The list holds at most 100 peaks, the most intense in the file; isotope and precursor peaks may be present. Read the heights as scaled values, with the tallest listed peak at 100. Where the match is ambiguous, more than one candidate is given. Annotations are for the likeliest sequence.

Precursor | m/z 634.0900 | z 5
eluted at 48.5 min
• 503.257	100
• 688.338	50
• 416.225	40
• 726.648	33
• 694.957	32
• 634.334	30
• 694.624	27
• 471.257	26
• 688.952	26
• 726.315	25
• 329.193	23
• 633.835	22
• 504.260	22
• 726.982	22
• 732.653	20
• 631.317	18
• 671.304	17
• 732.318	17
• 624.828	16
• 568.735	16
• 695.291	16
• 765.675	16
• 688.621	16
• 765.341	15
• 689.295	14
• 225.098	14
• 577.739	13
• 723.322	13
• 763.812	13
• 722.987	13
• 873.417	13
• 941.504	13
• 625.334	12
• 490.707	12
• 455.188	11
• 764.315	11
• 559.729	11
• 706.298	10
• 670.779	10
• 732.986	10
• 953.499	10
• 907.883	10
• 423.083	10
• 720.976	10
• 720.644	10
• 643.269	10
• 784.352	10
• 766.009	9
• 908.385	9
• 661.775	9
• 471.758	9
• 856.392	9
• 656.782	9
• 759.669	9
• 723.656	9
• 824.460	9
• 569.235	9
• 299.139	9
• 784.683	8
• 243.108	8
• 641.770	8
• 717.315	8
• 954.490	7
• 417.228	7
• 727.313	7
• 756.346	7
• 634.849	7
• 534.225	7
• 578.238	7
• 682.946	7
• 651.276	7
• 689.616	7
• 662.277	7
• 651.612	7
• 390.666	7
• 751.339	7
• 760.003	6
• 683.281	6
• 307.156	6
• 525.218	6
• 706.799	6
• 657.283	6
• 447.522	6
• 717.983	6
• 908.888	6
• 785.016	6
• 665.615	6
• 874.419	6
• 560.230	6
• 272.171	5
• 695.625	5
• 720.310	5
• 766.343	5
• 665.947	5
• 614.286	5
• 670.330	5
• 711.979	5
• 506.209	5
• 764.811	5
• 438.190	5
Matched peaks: y2+ = 272.171, y3+ = 329.193, y4+ = 416.225, y5+ = 503.257, y6+ = 631.317, y7+ = 688.338, y9+ = 873.417, b2+ = 225.098, b5+ = 506.209, b6+ = 643.269, b7++ = 390.666, b8++ = 455.188, b9++ = 490.707, b10++ = 534.225, b11++ = 577.739, b12++ = 670.779, b12+++ = 447.522, b13++ = 706.298, b14++ = 763.812, b18+++ = 665.615, b19+++ = 694.624, b20+++ = 732.318, b21+++ = 765.341, b22+++ = 784.352, y6-NH3+ = 614.286, y6-H2O++ = 307.156, y7-H2O+ = 670.330, y7-NH3+ = 671.304, y9-NH3+ = 856.392, b10-H2O++ = 525.218, b11-H2O++ = 568.735, b12-H2O++ = 661.775, internal GQG = 243.108, y4+ M+1 = 417.228, y5+ M+1 = 504.260, b11-H2O++ M+1 = 569.235, b11++ M+1 = 578.238, b12-H2O++ M+1 = 662.277, b18+++ M+1 = 665.947, b19+++ M+1 = 694.957, b19+++ M+2 = 695.291, b19+++ M+3 = 695.625, b13++ M+1 = 706.799, b20+++ M+1 = 732.653, b20+++ M+2 = 732.986, b14++ M+1 = 764.315, b14++ M+2 = 764.811, b21+++ M+1 = 765.675, b21+++ M+2 = 766.009, b21+++ M+3 = 766.343, b22+++ M+1 = 784.683, b22+++ M+2 = 785.016, y9+ M+1 = 874.419
Candidate: HSGSHHHEASSWADSSR[Deamidated]HSLVGQGQSSGPR (0.80)
Precursor neutral mass: 3165.414 Da

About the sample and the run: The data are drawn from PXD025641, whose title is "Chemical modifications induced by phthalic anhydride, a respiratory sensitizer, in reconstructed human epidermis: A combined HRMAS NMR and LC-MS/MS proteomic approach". The sample comes from Homo sapiens. Protease for the digest: trypsin. Instrument | Q Exactive HF.